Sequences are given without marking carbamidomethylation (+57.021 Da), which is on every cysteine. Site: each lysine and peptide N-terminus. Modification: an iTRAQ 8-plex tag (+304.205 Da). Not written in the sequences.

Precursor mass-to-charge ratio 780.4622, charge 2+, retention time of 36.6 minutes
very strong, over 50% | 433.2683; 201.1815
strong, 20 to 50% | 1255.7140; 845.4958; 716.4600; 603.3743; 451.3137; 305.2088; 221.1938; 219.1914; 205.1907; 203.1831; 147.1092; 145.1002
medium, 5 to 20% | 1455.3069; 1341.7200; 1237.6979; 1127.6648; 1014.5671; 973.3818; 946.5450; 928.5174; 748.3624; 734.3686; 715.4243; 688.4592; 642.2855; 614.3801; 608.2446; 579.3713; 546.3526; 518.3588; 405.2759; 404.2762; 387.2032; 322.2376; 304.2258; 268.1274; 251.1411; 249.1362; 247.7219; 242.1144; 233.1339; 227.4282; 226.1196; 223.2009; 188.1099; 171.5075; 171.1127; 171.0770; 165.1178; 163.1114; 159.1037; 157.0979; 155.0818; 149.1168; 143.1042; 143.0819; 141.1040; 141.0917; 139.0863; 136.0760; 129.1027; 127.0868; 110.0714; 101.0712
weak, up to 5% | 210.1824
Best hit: QLGLETYK
Confidence: near certain
PTMs: only the fixed ones | Theoretical neutral mass: 1558.9180 Da | Mass error: -5.2 ppm | Backbone bonds with an ion: 7 of 7 | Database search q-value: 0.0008 | Protein: Amine oxidase (LOC108634360, A0A452FN69) | Species: Capra hircus | Observed mass: 1558.910 Da | Residues the ladder does not order: none
Peak assignments:
mz,ion
101.0712,Imm-Q
136.0760,Imm-Y
305.2088,whole tag
405.2759,a1+
433.2683,b1+
451.3137,y1+
518.3588,a2+
546.3526,b2+
603.3743,b3+
614.3801,y2+
688.4592,a4+
715.4243,y3+
716.4600,b4+
845.4958,b5+
946.5450,b6+
1014.5671,y6+
1127.6648,y7+

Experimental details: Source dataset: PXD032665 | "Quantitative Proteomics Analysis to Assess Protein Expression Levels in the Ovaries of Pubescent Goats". The sample is from Capra hircus. Experimental condition: strain: Anhui white goat; material: ovary; itraq mix: prepubertal and pubertal ovaries. Cleavage enzyme: trypsin. MS/MS acquired on Q Exactive HF.